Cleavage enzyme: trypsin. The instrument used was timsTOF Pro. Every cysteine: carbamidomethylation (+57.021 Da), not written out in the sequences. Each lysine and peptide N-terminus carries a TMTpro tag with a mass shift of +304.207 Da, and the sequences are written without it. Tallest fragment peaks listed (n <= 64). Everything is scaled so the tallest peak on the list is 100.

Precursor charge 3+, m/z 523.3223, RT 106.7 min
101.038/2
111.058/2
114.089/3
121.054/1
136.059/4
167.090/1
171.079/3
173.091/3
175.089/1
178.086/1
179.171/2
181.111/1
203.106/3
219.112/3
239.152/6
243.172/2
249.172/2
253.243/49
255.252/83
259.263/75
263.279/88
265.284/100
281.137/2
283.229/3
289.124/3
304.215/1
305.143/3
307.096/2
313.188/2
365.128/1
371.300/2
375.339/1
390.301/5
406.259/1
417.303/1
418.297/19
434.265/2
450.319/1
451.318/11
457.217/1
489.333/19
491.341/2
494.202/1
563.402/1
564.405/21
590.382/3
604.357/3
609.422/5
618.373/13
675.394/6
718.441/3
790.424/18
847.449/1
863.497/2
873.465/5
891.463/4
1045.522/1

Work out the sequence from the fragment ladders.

Precursor m/z 523.3223 at 3+ works out to 1566.945 Da neutral mass.

b series, read from the N-terminus, beginning at a proton (1.007):
b1 418.297: +417.290 = L/I with the terminal +304.21
b2 489.333: +71.036 = A
b3 618.373: +129.040 = E
b4 675.394: +57.021 = G
b5 790.424: +115.030 = D
b6 891.463: +101.039 = T
Whole peptide (MH+, less water) minus the last b ion: 658.48 = unidentified residues

Putting the steps together: LAEGDT[gap 658.48]. This is not a full sequence. Any L could be I.

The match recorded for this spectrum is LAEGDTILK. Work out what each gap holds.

- ILK(tmtpro): calculated 658.470, observed 658.48
Its calculated mass is 1566.948 Da, and the precursor gives 1566.945.

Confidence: very strong, 99%
Annotated peaks: a1 390.301 | b1 418.297 | y1 451.318 | b2 489.333 | y2 564.405 | a3 590.382 | b3 618.373 | b4 675.394 | b5 790.424 | b6-H2O 873.465 | b6 891.463